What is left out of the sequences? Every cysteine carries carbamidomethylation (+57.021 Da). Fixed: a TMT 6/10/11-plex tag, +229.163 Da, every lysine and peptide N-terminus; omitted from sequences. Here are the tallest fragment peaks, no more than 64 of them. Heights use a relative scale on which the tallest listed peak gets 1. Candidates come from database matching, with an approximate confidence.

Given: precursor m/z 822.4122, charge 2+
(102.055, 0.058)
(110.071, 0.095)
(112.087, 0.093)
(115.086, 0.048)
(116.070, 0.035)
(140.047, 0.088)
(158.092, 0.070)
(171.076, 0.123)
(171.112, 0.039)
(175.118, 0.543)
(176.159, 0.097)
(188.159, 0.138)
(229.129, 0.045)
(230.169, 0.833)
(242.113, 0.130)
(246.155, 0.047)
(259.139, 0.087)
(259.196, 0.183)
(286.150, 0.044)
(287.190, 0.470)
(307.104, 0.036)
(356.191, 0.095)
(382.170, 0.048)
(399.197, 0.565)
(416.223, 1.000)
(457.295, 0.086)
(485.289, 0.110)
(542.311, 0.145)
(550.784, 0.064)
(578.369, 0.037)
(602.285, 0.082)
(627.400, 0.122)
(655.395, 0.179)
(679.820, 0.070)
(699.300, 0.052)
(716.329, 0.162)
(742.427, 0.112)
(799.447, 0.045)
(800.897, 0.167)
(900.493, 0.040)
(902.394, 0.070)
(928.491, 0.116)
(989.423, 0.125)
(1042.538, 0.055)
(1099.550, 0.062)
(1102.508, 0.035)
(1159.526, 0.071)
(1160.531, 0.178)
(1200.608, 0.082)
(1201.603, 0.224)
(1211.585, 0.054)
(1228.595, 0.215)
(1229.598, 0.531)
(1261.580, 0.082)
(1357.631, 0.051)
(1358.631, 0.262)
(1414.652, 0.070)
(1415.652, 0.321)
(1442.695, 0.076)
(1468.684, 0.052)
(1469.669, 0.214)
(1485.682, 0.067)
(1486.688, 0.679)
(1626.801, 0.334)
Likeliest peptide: GPTGLSGENGEP(+15.99)GAR, moderate
Marked peaks: y1 175.118 | y2 246.155 | y4 416.223 | y6 602.285 | y7 716.329 | y9 902.394 | y10 989.423 | y11 1102.508 | y12 1159.526 | y14 1357.631 | b1 287.190 | b3 485.289 | b4 542.311 | b5 655.395 | b6 742.427 | b7 799.447 | b8 928.491 | b9 1042.538 | b10 1099.550 | b11 1228.595 | y1-NH3 158.092 | y2-NH3 229.129 | y3-NH3 286.150 | y4-NH3 399.197 | y7-NH3 699.300 | a1 259.196 | a3 457.295 | a5 627.400 | a8 900.493 | a11 1200.608 | internal P(+15.99)G 171.076 | internal GL 171.112 | internal P(+15.99)GA 242.113 | immonium E 102.055 | immonium R-NH3 112.087 | intact tag 230.169

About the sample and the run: Material from Nematostella vectensis was analysed. Experimental condition: material: decellularized mesoglea (extracellular matrix). Proteins were cut into peptides with trypsin. The measurements were made on Q Exactive.